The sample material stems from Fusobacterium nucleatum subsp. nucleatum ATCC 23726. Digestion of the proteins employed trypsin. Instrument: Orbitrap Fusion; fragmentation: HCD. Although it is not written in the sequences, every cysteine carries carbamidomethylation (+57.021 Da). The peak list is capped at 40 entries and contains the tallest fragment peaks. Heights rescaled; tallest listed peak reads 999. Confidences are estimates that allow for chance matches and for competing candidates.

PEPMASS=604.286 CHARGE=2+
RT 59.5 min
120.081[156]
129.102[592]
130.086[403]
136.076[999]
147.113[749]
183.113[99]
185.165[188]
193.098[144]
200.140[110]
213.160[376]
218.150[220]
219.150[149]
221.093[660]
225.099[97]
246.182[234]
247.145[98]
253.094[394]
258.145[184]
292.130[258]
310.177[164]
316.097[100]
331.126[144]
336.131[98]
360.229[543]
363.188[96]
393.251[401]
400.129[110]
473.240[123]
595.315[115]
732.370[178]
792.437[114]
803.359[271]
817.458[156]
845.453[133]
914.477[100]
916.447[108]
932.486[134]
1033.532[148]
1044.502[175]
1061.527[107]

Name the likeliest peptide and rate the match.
{"YGALSNEYYK": 0.99}

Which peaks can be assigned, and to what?
147.113 y1, 310.177 y2, 473.240 y3, 803.359 y6, 916.447 y7, 1044.502 y9, 221.093 b2, 292.130 b3, 129.102 y1-H2O, 130.086 y1-NH3, 193.098 a2, 331.126 internal SNE, 136.076 imm(Y)

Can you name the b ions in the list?
b2 and b3.